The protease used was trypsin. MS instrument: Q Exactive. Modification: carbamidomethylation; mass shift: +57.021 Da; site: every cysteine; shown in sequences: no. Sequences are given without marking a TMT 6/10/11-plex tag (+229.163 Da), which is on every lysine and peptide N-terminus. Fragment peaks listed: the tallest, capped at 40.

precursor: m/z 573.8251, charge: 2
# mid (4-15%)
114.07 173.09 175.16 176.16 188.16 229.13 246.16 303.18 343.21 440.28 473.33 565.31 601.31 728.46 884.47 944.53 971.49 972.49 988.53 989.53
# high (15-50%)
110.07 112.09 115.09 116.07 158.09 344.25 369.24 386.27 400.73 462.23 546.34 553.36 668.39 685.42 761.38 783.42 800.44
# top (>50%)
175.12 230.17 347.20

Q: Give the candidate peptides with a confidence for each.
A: RALDDTAR, 99%

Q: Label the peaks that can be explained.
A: 175.12: y1; 246.16: y2; 347.20: y3; 462.23: y4; 761.38: y7; 386.27: b1; 685.42: b4; 343.21: b4^2; 800.44: b5; 400.73: b5^2; 158.09: y1-17; 229.13: y2-17; 440.28: b2-17; 553.36: b3-17; 668.39: b4-17; 783.42: b5-17; 884.47: b6-17; 565.31: precursor-17^2; 173.09: int TA; 112.09: Imm-R-17; 230.17: whole tag

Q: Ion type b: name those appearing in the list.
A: b1, b4 and b5.

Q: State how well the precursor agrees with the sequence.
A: The theoretical value, m/z 573.8251, yields a relative error of +0.1 ppm.